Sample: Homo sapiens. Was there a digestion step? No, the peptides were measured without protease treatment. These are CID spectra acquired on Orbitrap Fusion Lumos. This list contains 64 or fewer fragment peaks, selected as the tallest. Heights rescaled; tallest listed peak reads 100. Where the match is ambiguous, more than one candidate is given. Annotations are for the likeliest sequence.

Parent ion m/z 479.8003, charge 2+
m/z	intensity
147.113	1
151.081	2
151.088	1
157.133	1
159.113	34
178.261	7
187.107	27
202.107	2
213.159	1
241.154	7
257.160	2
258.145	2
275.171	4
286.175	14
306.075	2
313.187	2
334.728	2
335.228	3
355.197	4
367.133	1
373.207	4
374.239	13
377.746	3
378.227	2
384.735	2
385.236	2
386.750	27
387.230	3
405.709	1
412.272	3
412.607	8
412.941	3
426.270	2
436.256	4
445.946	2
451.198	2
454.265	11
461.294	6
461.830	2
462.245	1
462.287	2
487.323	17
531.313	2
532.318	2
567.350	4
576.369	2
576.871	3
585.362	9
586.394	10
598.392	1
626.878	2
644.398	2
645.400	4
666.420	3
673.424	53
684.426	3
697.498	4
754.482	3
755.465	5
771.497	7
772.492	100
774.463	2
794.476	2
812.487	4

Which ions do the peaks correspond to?
y_3+ 374.239
y_4+ 487.323
y_5+ 586.394
y_6+ 673.424
b_3+ 286.175
b_4+ 373.207
b_6+ 585.362
b_4-H2O+ 355.197
b_5-H2O+ 454.265
b_6-H2O+ 567.350

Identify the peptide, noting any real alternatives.
1) TAISVIKNL (confidence 85%)